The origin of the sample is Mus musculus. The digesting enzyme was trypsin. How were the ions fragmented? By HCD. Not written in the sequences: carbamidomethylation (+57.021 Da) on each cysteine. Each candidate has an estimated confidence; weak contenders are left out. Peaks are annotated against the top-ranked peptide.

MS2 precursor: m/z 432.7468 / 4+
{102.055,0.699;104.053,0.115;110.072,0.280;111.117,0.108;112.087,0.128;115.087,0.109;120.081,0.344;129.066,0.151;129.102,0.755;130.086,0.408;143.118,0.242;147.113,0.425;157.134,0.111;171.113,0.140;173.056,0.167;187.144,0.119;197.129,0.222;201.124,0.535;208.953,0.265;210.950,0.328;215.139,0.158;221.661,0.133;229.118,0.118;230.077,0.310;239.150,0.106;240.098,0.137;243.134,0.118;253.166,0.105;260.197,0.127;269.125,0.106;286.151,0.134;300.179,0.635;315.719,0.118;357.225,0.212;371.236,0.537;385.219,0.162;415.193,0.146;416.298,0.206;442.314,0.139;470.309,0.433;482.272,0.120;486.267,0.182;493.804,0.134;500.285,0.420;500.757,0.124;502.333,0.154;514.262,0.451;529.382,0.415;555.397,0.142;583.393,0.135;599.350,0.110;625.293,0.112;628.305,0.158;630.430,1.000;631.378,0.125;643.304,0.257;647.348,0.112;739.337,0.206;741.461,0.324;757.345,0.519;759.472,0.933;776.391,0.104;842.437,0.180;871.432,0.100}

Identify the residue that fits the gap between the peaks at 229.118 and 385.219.
The gap is 156.101, which matches arginine (R), residue mass 156.101.

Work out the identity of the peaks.
102.055 is E immonium | 112.087 is R-NH3 immonium | 129.102 is y1-H2O | 130.086 is y1-NH3 | 147.113 is y1 | 201.124 is a2 | 229.118 is b2 | 230.077 is internal DGG | 260.197 is y2 | 315.719 is y5 2+ | 357.225 is a3 | 371.236 is y6-H2O 2+ | 385.219 is b3 | 415.193 is internal ERE | 416.298 is y3 | 486.267 is a4 | 493.804 is y9 2+ | 500.285 is internal ETLR | 514.262 is b4 | 529.382 is y4 | 599.350 is y11-NH3 2+ | 630.430 is y5 | 741.461 is y6-H2O | 759.472 is y6

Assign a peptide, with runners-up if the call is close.
- VEREIDGGLETLRLK: firm, 99%

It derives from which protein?
Electron transfer flavoprotein subunit beta (Etfb, Q9DCW4), residues 162 to 176; the same sequence is also encoded elsewhere (other genes: 1).

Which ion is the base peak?
The peak at m/z 630.430 is assigned to y5, which represents the last 5 residues (TLRLK), charge 1+.

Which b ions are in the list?
b2, b3 and b4.

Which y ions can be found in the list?
y1, y2, y3, y4, y5, y6 and y9.